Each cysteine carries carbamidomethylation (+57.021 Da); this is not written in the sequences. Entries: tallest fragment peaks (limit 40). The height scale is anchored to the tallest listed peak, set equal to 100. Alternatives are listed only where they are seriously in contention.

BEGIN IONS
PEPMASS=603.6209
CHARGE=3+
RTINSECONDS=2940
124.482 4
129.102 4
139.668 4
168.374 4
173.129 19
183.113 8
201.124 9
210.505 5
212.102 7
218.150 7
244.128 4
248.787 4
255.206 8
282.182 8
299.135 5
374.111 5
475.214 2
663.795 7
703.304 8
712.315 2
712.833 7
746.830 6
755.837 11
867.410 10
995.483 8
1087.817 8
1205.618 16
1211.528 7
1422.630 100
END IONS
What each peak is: 218.15 y(2) +AK; 1211.53 y(10); 1422.63 y(12) +PN; 201.12 b(2) +VT; 129.10 y(1)-18; 703.30 y(12)-17^2+; 183.11 b(2)-18; 282.18 b(3)-18; 173.13 a(2); 212.10 internal-PN; 299.14 internal-SPN
Sequences that fit:
1. VTVSPNSEQGYHYEAK (confidence 90%)
PTMs: none | Chemical formula: C79H117N21O28 | Mass error: +1.8 ppm | Bonds covered: 4 of 15 | Neutral mass: 1807.841 Da

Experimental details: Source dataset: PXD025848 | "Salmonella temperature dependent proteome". Sample source (organism): Salmonella enterica subsp. enterica serovar Typhimurium str. 14028S. The sample: strain: 14028s (NCTC 12023); genotype: wild type; material: whole cell lysate; treatment: growth temperature 20 °C; medium: LB medium. Cleavage enzyme: trypsin. Note that the instrument was Q Exactive.